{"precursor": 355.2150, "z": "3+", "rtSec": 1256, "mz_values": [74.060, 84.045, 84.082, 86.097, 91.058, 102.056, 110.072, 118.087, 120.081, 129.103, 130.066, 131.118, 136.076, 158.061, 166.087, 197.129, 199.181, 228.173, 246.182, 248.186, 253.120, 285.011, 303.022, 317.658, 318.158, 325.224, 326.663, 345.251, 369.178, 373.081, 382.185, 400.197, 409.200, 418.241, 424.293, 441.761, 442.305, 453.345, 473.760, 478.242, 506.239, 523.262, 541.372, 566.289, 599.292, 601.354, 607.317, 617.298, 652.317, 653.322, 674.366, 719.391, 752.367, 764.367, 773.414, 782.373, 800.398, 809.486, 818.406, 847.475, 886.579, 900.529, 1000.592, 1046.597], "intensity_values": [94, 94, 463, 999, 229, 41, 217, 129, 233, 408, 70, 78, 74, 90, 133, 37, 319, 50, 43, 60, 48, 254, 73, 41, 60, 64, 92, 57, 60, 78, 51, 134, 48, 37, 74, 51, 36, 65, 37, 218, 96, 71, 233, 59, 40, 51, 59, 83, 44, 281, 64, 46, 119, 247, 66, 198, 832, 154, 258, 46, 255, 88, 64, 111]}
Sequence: KEQHPVKVV - good
Precursor error: +4.3 ppm
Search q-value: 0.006
Source protein: Probable E3 ubiquitin-protein ligase HECTD4 (HECTD4, Q9Y4D8)
Protein's organism: Homo sapiens
Precursor neutral mass: 1062.623 Da
Marked peaks:
- 118.09: y1
- 345.25: y3
- 541.37: y5
- 523.26: b4
- 719.39: b6
- 847.48: b7
- 369.18: b3-NH3
- 506.24: b4-NH3
- 84.05: immonium E-H2O
- 84.08: immonium K-NH3
- 102.06: immonium E
- 110.07: immonium H

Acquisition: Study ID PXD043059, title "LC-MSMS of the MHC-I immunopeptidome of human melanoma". The sample analysed here came from Homo sapiens. Sample conditions: extract: MHC class I immunoprecipitated peptides. Peptides analyzed as is, no protease digest. Instrument for these spectra: orbitrap.